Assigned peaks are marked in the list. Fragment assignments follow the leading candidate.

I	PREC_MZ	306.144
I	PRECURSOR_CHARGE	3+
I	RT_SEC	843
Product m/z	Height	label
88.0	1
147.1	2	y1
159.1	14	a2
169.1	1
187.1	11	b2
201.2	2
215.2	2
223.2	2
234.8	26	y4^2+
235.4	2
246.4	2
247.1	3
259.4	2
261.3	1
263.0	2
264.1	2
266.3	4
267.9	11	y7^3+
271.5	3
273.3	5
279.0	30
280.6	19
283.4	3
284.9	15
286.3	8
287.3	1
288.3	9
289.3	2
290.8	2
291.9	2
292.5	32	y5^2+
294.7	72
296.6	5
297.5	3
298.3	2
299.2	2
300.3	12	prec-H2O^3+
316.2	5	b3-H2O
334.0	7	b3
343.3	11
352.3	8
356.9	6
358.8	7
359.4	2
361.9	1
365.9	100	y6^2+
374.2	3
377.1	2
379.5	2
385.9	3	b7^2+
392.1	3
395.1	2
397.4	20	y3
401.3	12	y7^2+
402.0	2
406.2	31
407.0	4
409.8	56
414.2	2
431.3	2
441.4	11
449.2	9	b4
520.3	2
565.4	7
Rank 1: DAM[Oxidation]DAIHK (99%)
Modified residues: oxidation on M3
Elemental formula: C37H61N11O14S
Share of listed intensity explained: 41%
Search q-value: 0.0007
Observed mass: 915.410 Da

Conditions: The sample is from Verticillium longisporum. Sample conditions: strain: Vl43; material: culture supernatant (exoproteome); medium: simulated xylem medium; time: 4 days in test medium after 4 days pre-culture. Proteolytic enzyme: trypsin. How were the spectra acquired? On LTQ Orbitrap Velos, using CID. Expect fragment mass errors of up to 0.5 m/z.